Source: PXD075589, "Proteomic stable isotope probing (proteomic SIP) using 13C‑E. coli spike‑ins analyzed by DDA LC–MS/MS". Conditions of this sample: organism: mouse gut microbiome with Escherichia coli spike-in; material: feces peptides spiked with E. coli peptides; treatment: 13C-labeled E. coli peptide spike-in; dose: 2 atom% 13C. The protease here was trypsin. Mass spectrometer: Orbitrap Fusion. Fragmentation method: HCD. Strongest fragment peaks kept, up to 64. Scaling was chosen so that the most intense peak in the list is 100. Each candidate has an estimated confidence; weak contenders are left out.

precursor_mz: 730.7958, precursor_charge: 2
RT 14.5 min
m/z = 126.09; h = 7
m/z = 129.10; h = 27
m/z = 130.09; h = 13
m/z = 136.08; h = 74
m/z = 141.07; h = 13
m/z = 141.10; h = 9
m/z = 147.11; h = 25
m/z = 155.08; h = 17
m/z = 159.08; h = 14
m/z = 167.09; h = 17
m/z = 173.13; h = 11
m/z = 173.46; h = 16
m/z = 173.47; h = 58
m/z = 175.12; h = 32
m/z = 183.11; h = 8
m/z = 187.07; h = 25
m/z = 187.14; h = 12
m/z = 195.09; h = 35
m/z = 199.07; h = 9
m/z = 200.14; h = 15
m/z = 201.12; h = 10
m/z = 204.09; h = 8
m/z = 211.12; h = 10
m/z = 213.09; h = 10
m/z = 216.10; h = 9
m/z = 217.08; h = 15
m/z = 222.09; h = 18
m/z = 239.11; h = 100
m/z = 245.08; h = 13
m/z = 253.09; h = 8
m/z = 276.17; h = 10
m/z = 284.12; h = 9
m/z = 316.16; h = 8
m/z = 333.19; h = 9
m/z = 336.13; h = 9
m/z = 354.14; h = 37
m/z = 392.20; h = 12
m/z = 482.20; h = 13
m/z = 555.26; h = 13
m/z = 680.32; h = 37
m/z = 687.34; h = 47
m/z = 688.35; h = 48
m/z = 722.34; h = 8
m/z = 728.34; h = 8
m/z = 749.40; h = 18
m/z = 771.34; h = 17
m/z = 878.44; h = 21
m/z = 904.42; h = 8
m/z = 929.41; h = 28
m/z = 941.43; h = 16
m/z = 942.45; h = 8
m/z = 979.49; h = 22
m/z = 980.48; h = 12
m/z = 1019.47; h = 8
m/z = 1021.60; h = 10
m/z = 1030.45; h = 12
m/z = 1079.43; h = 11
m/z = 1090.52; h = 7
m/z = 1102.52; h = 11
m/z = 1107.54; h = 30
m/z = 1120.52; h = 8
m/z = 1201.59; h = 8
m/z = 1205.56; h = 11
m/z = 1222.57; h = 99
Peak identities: y1 +K = 147.11, y3 +NM = 392.20, y4 +Y = 555.26, y6 +SE = 771.34, y8 +GT = 929.41, y9 +T = 1030.45, b2 +AD = 187.07, y1-H2O = 129.10, y1-NH3 = 130.09, a2 = 159.08, Y immonium = 136.08
Suggested sequence: ADEDTGTSEYNMK
Conf.: 0.95
Modifications: none; Elemental formula: C58H89N15O27S; Theoretical neutral mass: 1459.5773 Da; Mass error: -0.2 ppm; Explained intensity: 20%; Backbone bonds with an ion: 7 of 12; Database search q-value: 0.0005; Order not shown by the fragments: A1-D2, E3-D4, G6-T7, S8-E9, N11-M12